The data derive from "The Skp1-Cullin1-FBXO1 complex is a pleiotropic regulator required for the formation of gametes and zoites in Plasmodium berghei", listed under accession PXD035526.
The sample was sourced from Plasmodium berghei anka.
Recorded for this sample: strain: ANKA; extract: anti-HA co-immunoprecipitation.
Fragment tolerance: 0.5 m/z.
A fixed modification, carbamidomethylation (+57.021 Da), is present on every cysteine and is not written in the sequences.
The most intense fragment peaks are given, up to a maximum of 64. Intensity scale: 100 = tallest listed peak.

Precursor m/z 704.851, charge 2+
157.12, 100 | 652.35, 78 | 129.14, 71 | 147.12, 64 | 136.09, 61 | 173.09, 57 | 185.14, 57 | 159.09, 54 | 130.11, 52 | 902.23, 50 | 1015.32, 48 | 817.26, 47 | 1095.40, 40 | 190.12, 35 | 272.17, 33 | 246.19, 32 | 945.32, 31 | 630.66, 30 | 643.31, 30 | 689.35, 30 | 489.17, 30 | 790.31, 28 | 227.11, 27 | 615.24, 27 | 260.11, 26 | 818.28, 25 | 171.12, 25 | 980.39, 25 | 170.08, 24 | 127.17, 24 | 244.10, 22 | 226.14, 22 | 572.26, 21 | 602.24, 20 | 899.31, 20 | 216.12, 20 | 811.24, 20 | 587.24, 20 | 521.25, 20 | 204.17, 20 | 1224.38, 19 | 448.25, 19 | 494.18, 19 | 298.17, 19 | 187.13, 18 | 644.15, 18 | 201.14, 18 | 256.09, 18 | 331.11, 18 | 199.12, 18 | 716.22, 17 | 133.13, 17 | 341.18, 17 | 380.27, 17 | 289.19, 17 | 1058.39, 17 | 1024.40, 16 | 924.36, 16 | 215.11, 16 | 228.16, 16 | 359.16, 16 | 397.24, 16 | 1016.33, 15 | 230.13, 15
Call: ALEN[+0.9840]YTNINDIK
Conf.: 99%
Modified residues: deamidation on N4
Molecular formula: C61H97N15O23
Theoretical neutral mass: 1407.6882 Da
Explained intensity: 34%
Measured neutral mass: 1407.687 Da
Residues the ladder does not order: A1-L2, N9-D10
Fragment annotation:
- 129.14: y1-H2O
- 136.09: immonium Y
- 147.12: y1
- 157.12: a2
- 185.14: b2
- 260.11: y2
- 489.17: y4
- 602.24: y5
- 716.22: y6
- 790.31: b7-NH3
- 817.26: y7
- 818.28: y7 isotope
- 980.39: y8
- 1095.40: y9
- 1224.38: y10